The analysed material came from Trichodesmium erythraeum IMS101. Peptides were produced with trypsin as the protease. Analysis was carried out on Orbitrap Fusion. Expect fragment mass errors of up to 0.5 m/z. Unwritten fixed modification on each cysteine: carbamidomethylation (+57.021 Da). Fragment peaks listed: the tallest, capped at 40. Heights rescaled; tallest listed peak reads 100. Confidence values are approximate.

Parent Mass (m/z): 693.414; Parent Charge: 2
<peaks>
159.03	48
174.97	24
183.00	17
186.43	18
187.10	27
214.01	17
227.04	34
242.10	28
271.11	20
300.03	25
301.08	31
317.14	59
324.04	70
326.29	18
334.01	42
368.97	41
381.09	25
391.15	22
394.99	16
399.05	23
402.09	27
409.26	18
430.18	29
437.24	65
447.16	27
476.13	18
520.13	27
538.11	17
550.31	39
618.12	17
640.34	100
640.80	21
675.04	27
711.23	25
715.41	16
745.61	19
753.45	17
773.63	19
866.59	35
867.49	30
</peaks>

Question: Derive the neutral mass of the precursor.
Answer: 1384.813 Da, obtained as 2 × (m/z − 1.00728).

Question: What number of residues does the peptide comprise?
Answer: Number of residues: 12.

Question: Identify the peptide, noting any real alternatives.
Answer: ADFWLIPILLGK - firm, 99%

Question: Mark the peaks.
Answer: 187.10 b2, 300.03 y3-NH3, 317.14 y3, 334.01 b3, 430.18 y4, 520.13 b4, 640.34 y6, 753.45 y7, 866.59 y8

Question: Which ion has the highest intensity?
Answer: The peak at m/z 640.34 belongs to y6, i.e. the last 6 residues (PILLGK), charge 1+.

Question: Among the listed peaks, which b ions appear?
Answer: b2, b3 and b4.

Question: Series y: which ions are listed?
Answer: y3, y4, y6, y7 and y8.

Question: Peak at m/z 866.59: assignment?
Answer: The m/z 866.59 peak is y8, meaning the last 8 residues (LIPILLGK), charge 1+.